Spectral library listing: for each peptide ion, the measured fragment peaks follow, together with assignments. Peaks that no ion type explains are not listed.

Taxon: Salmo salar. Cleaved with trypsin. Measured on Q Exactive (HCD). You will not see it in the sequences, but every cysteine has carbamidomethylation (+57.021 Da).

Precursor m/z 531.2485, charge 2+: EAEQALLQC
101.071 | 18% "imm. Q",
133.043 | 23% "imm. C(cam)",
179.048 | 100% "y1",
183.076 | 11% "b2-H2O",
201.087 | 13% "b2",
289.096 | 39% "y2-H2O",
290.079 | 43% "y2-NH3",
307.107 | 15% "y2",
312.117 | 13% "b3-H2O",
329.145 | 15% "internal-AEQ",
440.175 | 11% "b4-H2O",
511.215 | 23% "b5-H2O",
529.226 | 12% "b5"
Match confidence: 0.99

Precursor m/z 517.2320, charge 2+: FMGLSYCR
104.053 | 11% "imm. M",
120.081 | 100% "imm. F",
136.076 | 24% "imm. Y",
175.119 | 16% "y1",
251.121 | 62% "a2",
279.116 | 18% "b2",
318.122 | 13% "b3-H2O",
336.137 | 16% "b3",
498.209 | 6% "y3",
585.244 | 32% "y4",
698.327 | 7% "y5",
755.349 | 88% "y6",
886.390 | 14% "y7"
Match confidence: 0.99